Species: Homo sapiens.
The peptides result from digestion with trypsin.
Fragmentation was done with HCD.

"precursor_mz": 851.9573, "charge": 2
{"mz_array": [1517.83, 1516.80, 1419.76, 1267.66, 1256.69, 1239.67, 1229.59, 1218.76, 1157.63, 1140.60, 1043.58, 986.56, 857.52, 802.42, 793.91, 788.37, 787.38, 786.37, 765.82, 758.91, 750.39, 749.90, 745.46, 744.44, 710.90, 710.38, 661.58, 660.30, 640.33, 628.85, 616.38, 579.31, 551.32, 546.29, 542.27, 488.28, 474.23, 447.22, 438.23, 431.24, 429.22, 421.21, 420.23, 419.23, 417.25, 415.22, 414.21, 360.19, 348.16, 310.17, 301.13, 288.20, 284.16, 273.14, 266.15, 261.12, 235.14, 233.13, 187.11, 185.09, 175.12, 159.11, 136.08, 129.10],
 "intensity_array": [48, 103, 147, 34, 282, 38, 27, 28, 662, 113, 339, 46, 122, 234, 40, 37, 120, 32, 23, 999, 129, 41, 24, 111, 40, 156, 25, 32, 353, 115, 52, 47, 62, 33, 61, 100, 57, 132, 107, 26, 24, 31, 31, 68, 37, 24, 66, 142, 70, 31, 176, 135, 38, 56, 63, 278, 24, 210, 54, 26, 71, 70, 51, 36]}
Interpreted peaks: imm(Y) (136.08), a2+ (159.11), y1+ (175.12), int. SP (185.09), b2+ (187.11), int. PY-CO (233.13), int. PY (261.12), b3-H2O+ (266.15), b3+ (284.16), y2+ (288.20), int. SPY (348.16), int. PYV (360.19), y3+ (417.25), a4+ (419.23), b4-H2O+ (429.22), b4+ (447.22), int. PYVN (474.23), y4+ (488.28), b5+ (546.29), y10++ (579.31), y5+ (616.38), y11++ (628.85), int. PYVNGE (660.30), y12++ (710.38), y6+ (744.44), y13-H2O++ (749.90), y13-NH3++ (750.39), y13++ (758.91), y14-NH3++ (793.91), y14++ (802.42), y7+ (857.52), y8+ (986.56), y9+ (1043.58), y10-NH3+ (1140.60), y10+ (1157.63), y11-NH3+ (1239.67), y11+ (1256.69), y12+ (1419.76), y13+ (1516.80)
Peptide: VSPYVNGEIQKAEIR 99%
PTMs: none; Formula: C75H123N21O24; Calculated mass: 1701.9050 Da; Precursor mass error: -2.9 ppm; Matched intensity: 78%; Bonds covered: 14 of 14; From protein: Interferon-induced 35 kDa protein (IFI35, P80217); Location: 211-225; Protein's organism: Homo sapiens; Observed mass: 1701.900 Da; Order not fixed by the main ion series: none